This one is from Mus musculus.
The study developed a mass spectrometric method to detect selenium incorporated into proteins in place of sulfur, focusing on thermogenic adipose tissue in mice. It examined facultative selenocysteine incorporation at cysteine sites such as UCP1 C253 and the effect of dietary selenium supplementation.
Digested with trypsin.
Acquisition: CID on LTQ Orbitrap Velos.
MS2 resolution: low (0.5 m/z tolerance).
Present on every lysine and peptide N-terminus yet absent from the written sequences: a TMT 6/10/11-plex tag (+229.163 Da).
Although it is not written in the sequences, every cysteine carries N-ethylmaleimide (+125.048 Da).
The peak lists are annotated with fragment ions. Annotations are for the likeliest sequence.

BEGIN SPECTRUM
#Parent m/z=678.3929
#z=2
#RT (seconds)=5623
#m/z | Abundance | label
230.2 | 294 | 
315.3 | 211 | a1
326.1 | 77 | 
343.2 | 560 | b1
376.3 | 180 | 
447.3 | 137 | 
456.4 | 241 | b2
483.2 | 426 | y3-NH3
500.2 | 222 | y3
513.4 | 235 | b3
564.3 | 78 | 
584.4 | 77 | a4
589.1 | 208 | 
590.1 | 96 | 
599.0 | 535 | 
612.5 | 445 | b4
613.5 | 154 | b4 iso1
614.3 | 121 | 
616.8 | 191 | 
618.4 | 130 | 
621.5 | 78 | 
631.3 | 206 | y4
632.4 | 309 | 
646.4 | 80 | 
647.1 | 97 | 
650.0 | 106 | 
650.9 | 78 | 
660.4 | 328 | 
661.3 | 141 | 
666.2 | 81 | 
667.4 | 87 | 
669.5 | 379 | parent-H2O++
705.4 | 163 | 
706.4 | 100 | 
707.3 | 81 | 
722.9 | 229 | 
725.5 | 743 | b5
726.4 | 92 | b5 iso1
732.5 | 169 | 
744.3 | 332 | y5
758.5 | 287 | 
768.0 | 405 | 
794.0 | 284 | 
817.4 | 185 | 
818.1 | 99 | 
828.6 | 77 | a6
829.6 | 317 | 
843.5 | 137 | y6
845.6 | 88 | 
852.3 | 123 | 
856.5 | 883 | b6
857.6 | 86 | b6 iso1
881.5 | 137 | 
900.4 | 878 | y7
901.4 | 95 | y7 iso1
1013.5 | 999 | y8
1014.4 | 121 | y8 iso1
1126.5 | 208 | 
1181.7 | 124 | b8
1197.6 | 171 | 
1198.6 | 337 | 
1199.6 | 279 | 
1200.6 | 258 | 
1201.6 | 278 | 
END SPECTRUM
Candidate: LLGVLMPCR
P(correct): 0.99
Mods: only the fixed ones | Formula: C58[13C]4H107N14[15N]O14S2 | Monoisotopic mass: 1354.7668 Da | Precursor error: +3.3 ppm | Matched intensity: 50% | Bonds covered: 7 of 8 | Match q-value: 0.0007 | Source protein: [Pyruvate dehydrogenase [acetyl-transferring]]-phosphatase 2, mitochondrial (Pdp2, Q504M2) | Protein positions: 341-349 | Observed mass: 1354.771 Da | Residues the ladder does not order: P7-C8